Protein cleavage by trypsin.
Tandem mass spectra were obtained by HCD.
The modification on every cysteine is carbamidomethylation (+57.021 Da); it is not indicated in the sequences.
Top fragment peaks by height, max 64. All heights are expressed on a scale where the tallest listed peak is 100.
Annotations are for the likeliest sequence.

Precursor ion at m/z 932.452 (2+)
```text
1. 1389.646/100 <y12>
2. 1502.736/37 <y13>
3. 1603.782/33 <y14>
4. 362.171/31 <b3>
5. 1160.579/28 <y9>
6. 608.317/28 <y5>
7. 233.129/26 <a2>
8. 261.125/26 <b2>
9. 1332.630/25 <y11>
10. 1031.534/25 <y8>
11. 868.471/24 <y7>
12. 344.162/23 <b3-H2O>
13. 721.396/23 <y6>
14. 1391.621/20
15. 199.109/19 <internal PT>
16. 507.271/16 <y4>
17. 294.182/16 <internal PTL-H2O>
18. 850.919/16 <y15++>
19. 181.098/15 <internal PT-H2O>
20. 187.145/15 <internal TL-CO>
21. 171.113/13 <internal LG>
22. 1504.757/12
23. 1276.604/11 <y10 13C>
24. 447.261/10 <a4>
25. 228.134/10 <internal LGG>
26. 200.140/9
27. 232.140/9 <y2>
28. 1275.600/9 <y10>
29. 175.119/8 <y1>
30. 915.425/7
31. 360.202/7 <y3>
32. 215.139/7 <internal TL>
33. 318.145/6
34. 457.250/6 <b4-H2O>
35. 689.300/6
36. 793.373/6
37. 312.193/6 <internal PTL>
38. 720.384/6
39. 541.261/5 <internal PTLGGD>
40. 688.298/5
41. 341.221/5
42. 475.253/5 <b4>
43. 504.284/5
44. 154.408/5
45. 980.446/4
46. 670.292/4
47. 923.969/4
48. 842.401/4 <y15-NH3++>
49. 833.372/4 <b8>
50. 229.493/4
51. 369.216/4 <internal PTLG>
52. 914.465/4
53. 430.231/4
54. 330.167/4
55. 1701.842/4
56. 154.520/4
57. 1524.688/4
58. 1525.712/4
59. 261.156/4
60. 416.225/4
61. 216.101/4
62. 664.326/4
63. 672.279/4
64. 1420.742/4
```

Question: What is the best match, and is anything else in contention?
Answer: YPTLGGDEYFITFQGR - 99%

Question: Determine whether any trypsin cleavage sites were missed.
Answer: Zero.

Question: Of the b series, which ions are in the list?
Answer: b2, b3, b4 and b8.

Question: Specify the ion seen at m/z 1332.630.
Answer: m/z: 1332.630 | Ion: y11 | Description: the last 11 residues (GDEYFITFQGR), charge 1+

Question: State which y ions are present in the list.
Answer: y1, y2, y3, y4, y5, y6, y7, y8, y9, y10, y11, y12, y13, y14 and y15.